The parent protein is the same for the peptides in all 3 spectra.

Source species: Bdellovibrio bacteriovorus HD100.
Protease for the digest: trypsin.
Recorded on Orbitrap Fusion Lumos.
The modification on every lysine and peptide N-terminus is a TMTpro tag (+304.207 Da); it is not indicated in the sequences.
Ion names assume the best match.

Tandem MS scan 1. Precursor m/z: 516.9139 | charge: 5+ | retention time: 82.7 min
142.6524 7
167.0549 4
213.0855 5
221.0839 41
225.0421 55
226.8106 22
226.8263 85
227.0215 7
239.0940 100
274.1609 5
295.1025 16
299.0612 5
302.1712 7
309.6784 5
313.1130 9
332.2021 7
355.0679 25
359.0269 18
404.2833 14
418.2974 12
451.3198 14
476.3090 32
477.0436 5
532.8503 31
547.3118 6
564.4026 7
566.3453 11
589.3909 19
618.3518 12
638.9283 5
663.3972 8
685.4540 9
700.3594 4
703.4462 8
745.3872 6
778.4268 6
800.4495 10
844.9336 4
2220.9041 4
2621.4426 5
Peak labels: 451.3198 (y1), 566.3453 (y2), 663.3972 (y3), 332.2021 (y3^2), 778.4268 (y4), 404.2833 (b1), 476.3090 (b3^2), 532.8503 (b4^2), 589.3909 (b5^2), 638.9283 (b6^2), 703.4462 (b7^2)
Proposed peptide: VKDIIVEQLGVDPDK, probability 0.99

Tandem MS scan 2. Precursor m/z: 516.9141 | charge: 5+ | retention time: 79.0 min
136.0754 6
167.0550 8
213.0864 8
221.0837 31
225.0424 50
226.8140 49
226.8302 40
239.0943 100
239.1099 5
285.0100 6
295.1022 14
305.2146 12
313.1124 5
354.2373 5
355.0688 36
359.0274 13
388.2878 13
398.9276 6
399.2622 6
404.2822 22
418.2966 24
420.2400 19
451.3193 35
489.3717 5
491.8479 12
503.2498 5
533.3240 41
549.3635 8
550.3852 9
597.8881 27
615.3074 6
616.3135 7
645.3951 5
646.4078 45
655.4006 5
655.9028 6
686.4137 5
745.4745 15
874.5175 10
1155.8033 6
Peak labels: 451.3193 (y1), 550.3852 (y2), 491.8479 (y3^2), 549.3635 (y4^2), 597.8881 (y5^2), 398.9276 (y5^3), 655.4006 (y6^2), 420.2400 (b1), 533.3240 (b2), 646.4078 (b3), 745.4745 (b4), 874.5175 (b5), 305.2146 (intact tag), 399.2622 (y5^3 M+1), 655.9028 (y6^2 M+1)
Proposed peptide: DIIVEQLGVDPDKVK, probability 0.99

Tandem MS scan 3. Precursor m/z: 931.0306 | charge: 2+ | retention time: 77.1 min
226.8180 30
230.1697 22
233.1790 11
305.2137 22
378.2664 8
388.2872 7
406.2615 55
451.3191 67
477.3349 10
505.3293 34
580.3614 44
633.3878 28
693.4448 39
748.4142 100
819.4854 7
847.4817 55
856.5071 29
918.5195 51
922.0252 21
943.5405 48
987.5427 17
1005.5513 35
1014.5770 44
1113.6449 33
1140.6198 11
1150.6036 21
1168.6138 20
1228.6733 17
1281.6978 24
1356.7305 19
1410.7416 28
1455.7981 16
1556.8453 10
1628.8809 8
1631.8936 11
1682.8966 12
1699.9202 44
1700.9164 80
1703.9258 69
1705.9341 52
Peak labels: 451.3191 (y1), 580.3614 (y2), 693.4448 (y3), 856.5071 (y4), 943.5405 (y5), 1014.5770 (y6), 1113.6449 (y7), 1228.6733 (y8), 1356.7305 (y9), 1455.7981 (y10), 406.2615 (b1), 505.3293 (b2), 633.3878 (b3), 748.4142 (b4), 847.4817 (b5), 918.5195 (b6), 1005.5513 (b7), 1168.6138 (b8), 1281.6978 (b9), 1410.7416 (b10), 987.5427 (b7-H2O), 1150.6036 (b8-H2O), 378.2664 (a1), 477.3349 (a2), 819.4854 (a5), 1140.6198 (a8), 922.0252 (precursor-H2O^2), 305.2137 (intact tag)
Proposed peptide: TVQDVASYLEK, probability 0.99

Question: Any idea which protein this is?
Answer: Acyl carrier protein (acpP, Q6MLJ8).

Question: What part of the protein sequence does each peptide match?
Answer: VKDIIVEQLGVDPDK (7-21), DIIVEQLGVDPDKVK (9-23), TVQDVASYLEK (64-74).

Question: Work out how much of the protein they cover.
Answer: Residues covered: 28; residues in the protein: 78; coverage: 36%.